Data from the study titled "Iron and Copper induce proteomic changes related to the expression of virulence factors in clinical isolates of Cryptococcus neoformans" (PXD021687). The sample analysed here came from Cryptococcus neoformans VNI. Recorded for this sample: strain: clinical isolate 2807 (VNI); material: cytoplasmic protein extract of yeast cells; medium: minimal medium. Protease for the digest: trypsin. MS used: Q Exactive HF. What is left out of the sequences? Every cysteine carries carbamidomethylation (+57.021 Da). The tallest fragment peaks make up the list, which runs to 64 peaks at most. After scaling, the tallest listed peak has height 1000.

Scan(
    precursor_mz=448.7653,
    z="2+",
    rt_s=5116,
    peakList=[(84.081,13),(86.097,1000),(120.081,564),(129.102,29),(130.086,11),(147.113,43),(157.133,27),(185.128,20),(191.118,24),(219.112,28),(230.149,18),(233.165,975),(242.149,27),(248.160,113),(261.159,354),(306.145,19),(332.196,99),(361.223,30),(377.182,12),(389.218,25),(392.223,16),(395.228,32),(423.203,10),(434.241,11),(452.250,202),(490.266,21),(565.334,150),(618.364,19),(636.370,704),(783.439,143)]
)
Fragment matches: Imm-K-17 (84.081), Imm-L/I (86.097), Imm-F (120.081), y1-18 (129.102), y1-17 (130.086), y1 (147.113), int AI-28 (157.133), int AI (185.128), int FA-28 (191.118), int FA (219.112), y2-18 (230.149), a2 (233.165), int AIG (242.149), y2 (248.160), b2 (261.159), int GFT (306.145), b3 (332.196), int FAIG (389.218), y7(2+) (392.223), y3 (395.228), y4-18 (434.241), y4 (452.250), y5 (565.334), y6-18 (618.364), y6 (636.370), y7 (783.439)
Match: LFAIGFTK
Conf.: 0.99
Elemental formula: C45H69N9O10
Calculated mass: 895.5167 Da
Error: -0.8 ppm
Explained intensity: 98%
Bond coverage: 7 of 7
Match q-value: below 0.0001
Source protein: Small ribosomal subunit protein eS1 (RPS1, J9VLP5)
Location: 137-144
Protein's organism: Cryptococcus neoformans